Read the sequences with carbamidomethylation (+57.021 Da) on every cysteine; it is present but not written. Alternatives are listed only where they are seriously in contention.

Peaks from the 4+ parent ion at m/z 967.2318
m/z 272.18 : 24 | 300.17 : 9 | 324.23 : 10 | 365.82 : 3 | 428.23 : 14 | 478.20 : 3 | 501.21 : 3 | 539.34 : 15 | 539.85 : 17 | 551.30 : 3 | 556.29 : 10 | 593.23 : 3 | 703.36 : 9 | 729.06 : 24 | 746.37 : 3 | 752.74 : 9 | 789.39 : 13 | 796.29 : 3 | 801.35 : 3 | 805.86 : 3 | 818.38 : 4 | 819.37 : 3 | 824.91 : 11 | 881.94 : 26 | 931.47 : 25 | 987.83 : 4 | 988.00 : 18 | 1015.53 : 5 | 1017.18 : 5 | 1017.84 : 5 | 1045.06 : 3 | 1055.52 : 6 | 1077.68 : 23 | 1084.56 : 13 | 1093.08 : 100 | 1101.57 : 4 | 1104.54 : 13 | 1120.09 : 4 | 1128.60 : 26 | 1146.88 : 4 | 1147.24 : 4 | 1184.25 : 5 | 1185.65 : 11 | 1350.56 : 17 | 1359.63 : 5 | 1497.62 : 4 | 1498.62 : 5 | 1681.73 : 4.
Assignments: y2 +PR (272.18), y8 2+ (551.30), y12 2+ (789.39), y13 2+ +A (824.91), y14 2+ +N (881.94), y15 2+ +V (931.47), y16 2+ +L (988.00), y18 2+ +PI (1093.08), y18 3+ (729.06), y19 2+ +A (1128.60), y19 3+ (752.74), y26 3+ (987.83), y30 3+ (1146.88), b2 +WL (300.17), b3 +Q (428.23), b4 +Q (556.29), b5 +F (703.36), b6 +D (818.38), b12 (1350.56), b13 +F (1497.62), b15 +LA (1681.73), y8-NH3 (1084.56), y19-NH3 2+ (1120.09), b6-NH3 (801.35), internal-PIL (324.23), internal-QFDS (478.20), b13 M+1 (1498.62)
Sequence: WLQQFDSSGEGDFLAPILVNASPYERPEQYRPR
ID confidence: 99%
Mods: none; Calculated mass: 3864.8860 Da; Intensity explained: 74%; Backbone bonds with an ion: 17 of 32; Precursor neutral mass: 3864.898 Da; Order taken from the database: W1-L2, S8-D12, P16-I17, S22-E25, R26-R31, P32-R33

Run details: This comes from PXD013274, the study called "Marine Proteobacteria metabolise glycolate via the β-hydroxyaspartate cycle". The sample under study is from Paracoccus denitrificans PD1222. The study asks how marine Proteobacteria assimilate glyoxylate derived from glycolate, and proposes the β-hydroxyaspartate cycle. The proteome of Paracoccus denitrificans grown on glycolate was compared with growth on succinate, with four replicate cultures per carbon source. Experimental condition: strain: PD1222; material: cells; time: mid-exponential phase; extract: SDS lysate, tryptic peptides (SP3). Enzymatic digestion was performed using trypsin. Acquisition was done on Q Exactive.